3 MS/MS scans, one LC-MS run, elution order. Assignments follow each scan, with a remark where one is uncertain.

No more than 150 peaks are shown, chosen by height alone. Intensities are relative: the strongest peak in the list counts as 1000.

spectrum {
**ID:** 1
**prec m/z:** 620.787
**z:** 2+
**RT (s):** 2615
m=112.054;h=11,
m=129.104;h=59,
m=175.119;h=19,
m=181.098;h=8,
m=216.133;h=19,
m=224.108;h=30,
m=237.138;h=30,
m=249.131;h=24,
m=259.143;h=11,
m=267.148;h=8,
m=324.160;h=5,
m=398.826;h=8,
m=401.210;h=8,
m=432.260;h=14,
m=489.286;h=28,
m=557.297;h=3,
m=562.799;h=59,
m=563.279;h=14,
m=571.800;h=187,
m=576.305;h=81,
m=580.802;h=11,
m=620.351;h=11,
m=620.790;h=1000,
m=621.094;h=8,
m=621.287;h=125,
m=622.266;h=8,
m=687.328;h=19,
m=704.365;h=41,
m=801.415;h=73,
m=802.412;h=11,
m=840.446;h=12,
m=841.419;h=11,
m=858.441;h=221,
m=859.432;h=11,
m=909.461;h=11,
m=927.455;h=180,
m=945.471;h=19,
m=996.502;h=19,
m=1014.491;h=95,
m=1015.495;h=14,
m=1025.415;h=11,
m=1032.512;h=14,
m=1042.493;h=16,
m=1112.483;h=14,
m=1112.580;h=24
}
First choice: KSS(ph)GPQSGGVTR [85%] or KS(ph)SGPQSGGVTR [15%]
Calculated mass: 1239.5609 Da
Fragment annotation (first sequence): 175.119 -> y1 +R; 432.260 -> y4 +GVT; 489.286 -> y5 +G; 576.305 -> y6 +S; 704.365 -> y7 +Q; 801.415 -> y8 +P; 401.210 -> y8 2+; 858.441 -> y9 +G; 1112.483 -> y11 +SS(ph); 216.133 -> b2 +KS; 259.143 -> y2-NH3; 687.328 -> y7-NH3; 840.446 -> y9-H2O; 841.419 -> y9-NH3; 927.455 -> y10-H3PO4; 1014.491 -> y11-H3PO4; 571.800 -> precursor-H3PO4 2+; 620.790 -> precursor 2+; 621.287 -> precursor 2+ M+1; 802.412 -> y8 M+1; 1015.495 -> y11-H3PO4 M+1

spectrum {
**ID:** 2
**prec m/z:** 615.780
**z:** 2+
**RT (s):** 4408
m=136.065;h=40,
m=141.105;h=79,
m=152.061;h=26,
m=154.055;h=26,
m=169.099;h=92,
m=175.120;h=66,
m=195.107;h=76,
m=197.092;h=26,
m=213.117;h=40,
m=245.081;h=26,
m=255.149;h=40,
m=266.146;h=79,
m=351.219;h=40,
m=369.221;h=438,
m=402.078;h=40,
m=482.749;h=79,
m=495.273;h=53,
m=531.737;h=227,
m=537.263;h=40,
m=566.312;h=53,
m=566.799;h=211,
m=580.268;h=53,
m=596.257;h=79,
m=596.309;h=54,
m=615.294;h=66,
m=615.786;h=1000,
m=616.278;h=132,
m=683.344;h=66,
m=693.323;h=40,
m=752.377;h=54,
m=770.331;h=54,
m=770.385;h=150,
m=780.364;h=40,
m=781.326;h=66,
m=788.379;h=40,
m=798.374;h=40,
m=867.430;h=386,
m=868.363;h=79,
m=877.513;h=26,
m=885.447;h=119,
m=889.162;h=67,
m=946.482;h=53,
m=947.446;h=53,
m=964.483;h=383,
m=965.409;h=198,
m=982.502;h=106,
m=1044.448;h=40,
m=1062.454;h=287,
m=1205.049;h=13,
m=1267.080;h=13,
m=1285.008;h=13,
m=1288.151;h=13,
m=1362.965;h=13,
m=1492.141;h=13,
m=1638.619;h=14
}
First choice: APPPSSTGS(ph)PPR [98%]
Calculated mass: 1229.5442 Da
Fragment annotation: 175.120 -> y1 +R; 369.221 -> y3 +PP; 781.326 -> y7; 868.363 -> y8 +S; 965.409 -> y9 +P; 1062.454 -> y10 +P; 531.737 -> y10 2+; 580.268 -> y11 2+ +P; 169.099 -> b2 +AP; 266.146 -> b3 +P; 537.263 -> b6 +PSS; 255.149 -> y2-NH3; 495.273 -> y5-H3PO4; 596.309 -> y6-H3PO4; 683.344 -> y7-H3PO4; 770.385 -> y8-H3PO4; 867.430 -> y9-H3PO4; 964.483 -> y10-H3PO4; 1044.448 -> y10-H2O; 482.749 -> y10-H3PO4 2+; 566.799 -> precursor-H3PO4 2+

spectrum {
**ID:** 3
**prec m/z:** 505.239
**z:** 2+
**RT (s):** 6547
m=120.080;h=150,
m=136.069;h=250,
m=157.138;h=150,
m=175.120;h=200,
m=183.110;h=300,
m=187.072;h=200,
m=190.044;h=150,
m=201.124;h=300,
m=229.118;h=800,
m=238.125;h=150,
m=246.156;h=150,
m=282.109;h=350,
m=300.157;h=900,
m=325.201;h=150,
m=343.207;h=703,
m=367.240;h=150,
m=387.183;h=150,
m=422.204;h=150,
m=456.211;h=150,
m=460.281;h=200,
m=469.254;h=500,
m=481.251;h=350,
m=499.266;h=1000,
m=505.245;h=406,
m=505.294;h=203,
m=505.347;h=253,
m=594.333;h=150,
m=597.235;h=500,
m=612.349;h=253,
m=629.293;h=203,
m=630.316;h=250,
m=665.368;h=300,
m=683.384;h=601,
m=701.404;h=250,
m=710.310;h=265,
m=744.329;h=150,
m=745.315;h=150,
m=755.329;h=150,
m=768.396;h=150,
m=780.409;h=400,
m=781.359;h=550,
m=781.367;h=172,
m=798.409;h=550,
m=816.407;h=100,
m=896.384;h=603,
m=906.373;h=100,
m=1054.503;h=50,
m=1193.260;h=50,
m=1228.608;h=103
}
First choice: IDALSS(ph)PAR [80%] or IDALS(ph)SPAR [15%]
Fragment annotation (first sequence): 175.120 -> y1 +R; 246.156 -> y2 +A; 343.207 -> y3 +P; 597.235 -> y5 +SS(ph); 710.310 -> y6 +L; 781.359 -> y7 +A; 896.384 -> y8 +D; 229.118 -> b2 +ID; 300.157 -> b3 +A; 499.266 -> y5-H3PO4; 612.349 -> y6-H3PO4; 683.384 -> y7-H3PO4; 798.409 -> y8-H3PO4; 201.124 -> a2; 187.072 -> internal-DA; 387.183 -> internal-DALS

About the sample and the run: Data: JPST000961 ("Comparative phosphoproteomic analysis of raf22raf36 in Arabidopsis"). The biological source of the sample is Arabidopsis thaliana. The enzyme used for digestion was trypsin. The experiment used TripleTOF 5600 as its mass spectrometer.